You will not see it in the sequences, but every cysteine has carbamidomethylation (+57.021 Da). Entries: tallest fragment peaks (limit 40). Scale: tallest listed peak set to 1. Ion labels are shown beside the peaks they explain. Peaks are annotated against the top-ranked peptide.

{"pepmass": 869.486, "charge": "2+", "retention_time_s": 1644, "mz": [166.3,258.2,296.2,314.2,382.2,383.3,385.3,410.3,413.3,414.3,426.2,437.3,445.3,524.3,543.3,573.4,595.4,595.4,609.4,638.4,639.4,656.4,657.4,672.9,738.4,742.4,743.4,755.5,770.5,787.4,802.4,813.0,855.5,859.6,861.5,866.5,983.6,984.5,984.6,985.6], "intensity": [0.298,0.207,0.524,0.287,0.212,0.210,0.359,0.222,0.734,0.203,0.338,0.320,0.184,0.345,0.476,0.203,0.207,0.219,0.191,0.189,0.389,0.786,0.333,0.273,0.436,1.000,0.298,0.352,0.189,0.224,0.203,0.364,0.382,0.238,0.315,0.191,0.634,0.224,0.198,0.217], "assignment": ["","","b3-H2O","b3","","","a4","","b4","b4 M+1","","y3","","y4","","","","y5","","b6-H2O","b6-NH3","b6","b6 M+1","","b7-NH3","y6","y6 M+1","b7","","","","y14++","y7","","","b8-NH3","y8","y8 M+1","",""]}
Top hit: LSLVNEVQIFASYVR
How sure: good, 90%
PTMs: none
Theoretical neutral mass: 1736.9461 Da
Intensity explained: 65%
Cleavages seen: 10 of 14
Observed mass: 1736.957 Da

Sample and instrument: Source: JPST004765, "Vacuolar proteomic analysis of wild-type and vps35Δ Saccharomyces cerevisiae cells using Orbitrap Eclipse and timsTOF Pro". Species of origin: Saccharomyces cerevisiae. Conditions of this sample: strain: BY4741; material: isolated vacuoles; genotype: vps35 deletion; time: stationary phase. The proteins underwent trypsin digestion. Fragment tolerance: 0.5 m/z.